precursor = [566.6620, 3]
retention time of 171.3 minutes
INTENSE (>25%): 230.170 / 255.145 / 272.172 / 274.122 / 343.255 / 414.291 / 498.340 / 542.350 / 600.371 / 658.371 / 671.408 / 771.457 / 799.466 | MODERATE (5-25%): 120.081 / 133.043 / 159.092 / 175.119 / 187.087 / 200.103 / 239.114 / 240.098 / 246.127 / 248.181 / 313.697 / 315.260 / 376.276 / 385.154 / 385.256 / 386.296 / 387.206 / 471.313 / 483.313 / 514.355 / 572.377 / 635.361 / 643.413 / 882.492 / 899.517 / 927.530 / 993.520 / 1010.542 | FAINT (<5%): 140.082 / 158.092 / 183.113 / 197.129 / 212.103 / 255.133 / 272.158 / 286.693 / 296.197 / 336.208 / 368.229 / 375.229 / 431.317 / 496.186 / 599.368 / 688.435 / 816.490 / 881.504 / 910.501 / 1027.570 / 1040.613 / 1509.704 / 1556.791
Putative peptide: (+229.16)-LAWAQQLC(+57.02)LLPR 0.99
Mods: a TMT 6/10/11-plex tag on the N-terminus and carbamidomethylation on C8; Formula: C75[13C]4H129N20[15N]O18S; Precursor mass error: -0.5 ppm; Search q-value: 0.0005; Taxon: Homo sapiens; Residues the ladder does not order: none
Assigned peaks:
mz,ion
133.043,imm C(cam)
158.092,y1-NH3
159.092,imm W
175.119,y1
200.103,internal AQ
230.170,intact tag
246.127,internal LC(+57.02)-CO
255.145,y2-NH3
272.172,y2
274.122,internal LC(+57.02)
315.260,a1
343.255,b1
368.229,y3-NH3
385.256,y3
386.296,a2
387.206,internal LC(+57.02)L
414.291,b2
498.340,y4
572.377,a3
600.371,b3
643.413,a4
658.371,y5
671.408,b4
771.457,y6
799.466,b5
882.492,y7-NH3
899.517,y7
910.501,b6-NH3
927.530,b6
1010.542,y8-NH3
1027.570,y8
1040.613,b7

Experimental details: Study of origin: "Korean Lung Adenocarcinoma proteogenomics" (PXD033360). Origin (species): Homo sapiens. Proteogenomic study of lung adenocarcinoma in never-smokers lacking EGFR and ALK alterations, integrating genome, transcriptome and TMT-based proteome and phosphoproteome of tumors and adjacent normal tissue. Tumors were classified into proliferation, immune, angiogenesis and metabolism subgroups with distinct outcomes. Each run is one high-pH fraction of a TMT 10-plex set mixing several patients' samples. The protein sample was treated with trypsin for digestion. Which instrument and fragmentation? Q Exactive and HCD.